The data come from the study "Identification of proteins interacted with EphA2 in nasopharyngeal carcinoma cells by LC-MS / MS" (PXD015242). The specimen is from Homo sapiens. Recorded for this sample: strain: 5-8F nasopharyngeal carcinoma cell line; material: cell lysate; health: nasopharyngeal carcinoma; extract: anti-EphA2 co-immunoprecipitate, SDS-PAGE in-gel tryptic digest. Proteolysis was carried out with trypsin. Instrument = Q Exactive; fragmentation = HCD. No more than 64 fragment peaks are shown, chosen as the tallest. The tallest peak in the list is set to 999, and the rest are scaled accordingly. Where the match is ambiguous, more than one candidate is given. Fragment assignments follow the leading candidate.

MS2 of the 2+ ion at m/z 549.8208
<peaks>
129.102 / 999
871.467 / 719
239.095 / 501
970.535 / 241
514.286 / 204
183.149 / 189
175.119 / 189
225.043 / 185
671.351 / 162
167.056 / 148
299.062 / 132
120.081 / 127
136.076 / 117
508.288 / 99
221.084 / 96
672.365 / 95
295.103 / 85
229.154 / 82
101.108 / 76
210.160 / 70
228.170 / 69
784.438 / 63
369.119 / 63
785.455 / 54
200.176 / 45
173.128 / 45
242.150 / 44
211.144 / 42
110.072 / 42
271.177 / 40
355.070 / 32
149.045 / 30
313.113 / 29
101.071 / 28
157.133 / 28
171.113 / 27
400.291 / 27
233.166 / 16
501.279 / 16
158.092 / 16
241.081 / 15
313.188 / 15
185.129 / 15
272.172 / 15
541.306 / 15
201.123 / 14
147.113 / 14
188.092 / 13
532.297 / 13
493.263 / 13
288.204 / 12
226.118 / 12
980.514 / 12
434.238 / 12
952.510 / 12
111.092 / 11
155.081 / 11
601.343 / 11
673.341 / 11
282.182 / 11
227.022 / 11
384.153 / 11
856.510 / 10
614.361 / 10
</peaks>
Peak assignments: {"871.467": "y7+", "970.535": "y8+", "175.119": "y1+", "671.351": "y5+", "136.076": "Imm-Y", "508.288": "y4+", "101.108": "a1+", "210.160": "b2-H2O+", "228.170": "b2+", "784.438": "y6+", "200.176": "a2+", "211.144": "b2-NH3+", "271.177": "y2-NH3+", "158.092": "y1-NH3+", "541.306": "p-NH3++", "288.204": "y2+", "434.238": "y3-NH3+", "384.153": "internal-YGY"}
Hits:
- KVSLYGYLR | 99%
Elemental formula: C52H83N13O13
Precursor error: +3.4 ppm
From protein: Ribosome biogenesis protein BMS1 homolog (BMS1, Q14692)
Organism: Homo sapiens
Precursor neutral mass: 1097.627 Da